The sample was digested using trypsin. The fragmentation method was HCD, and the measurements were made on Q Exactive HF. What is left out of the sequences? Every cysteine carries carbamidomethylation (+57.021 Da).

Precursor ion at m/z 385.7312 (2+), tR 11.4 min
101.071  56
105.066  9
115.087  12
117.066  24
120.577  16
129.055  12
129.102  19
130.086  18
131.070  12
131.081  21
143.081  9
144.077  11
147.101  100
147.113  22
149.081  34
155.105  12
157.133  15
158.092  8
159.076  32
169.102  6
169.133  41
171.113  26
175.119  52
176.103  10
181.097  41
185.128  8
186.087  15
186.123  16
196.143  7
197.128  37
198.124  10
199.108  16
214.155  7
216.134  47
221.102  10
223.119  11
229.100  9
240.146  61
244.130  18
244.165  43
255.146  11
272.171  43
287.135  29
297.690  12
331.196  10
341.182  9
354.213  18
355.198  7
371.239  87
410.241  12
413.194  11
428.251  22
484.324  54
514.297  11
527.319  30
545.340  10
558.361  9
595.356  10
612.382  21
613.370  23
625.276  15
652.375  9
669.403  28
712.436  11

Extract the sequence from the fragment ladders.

With a charge of 2+, the precursor at m/z 385.7312 amounts to 769.448 Da as a neutral molecule.

Reading the y ions from the C-terminus, with water plus a proton (19.018) as the start:
y1 175.119: +156.101 = R
y3 371.239: +196.120 = a gap that could be P + V
y4 484.324: +113.085 = L/I
y5 612.382: +128.058 = Q
y6 669.403: +57.021 = G
What remains between the final y ion and the whole peptide (MH+)? 101.05 = T

Starting from a proton (1.007), the b series reads from the N-terminus:
b2 159.076: +158.069 = a gap that could be A + S, or G + T
b3 287.135: +128.059 = Q

Reading, N- to C-terminus: TGQL<196.120>R (unresolved stretches are given as masses). Read L as L or I.

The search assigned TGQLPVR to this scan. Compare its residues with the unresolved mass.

The gap of 196.120 is PV, calculated 196.121.
Whole peptide: calculated 769.445 Da, measured 769.448.

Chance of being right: 98%
Annotation: 101.071 [imm(Q)], 131.081 [a2], 158.092 [y1-NH3], 159.076 [b2], 175.119 [y1], 287.135 [b3], 354.213 [y3-NH3], 371.239 [y3], 484.324 [y4], 595.356 [y5-NH3], 612.382 [y5], 652.375 [y6-NH3], 669.403 [y6]